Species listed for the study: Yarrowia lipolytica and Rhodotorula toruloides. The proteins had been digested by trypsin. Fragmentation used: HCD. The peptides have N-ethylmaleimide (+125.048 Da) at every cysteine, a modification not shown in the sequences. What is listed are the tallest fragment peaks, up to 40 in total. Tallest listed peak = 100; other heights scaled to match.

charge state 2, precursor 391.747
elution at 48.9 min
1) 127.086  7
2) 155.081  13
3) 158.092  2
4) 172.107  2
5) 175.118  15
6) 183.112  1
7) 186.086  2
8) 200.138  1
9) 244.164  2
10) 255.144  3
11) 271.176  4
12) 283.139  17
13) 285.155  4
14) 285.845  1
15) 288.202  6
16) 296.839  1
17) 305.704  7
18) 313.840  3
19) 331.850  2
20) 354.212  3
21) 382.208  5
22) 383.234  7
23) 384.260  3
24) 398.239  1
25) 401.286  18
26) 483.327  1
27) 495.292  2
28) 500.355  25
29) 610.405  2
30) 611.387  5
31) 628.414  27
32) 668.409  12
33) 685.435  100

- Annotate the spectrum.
  175.12 = y1, 288.20 = y2, 401.29 = y3, 500.36 = y4, 628.41 = y5, 685.44 = y6, 155.08 = b2, 283.14 = b3, 382.21 = b4, 495.29 = b5, 158.09 = y1-NH3, 271.18 = y2-NH3, 384.26 = y3-NH3, 483.33 = y4-NH3, 611.39 = y5-NH3, 668.41 = y6-NH3, 127.09 = a2, 255.14 = a3, 354.21 = a4, 383.23 = prec-NH3++, 186.09 = int(GQ), 285.16 = int(GQV), 398.24 = int(GQVL)

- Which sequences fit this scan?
  1) PGQVLLR (99%)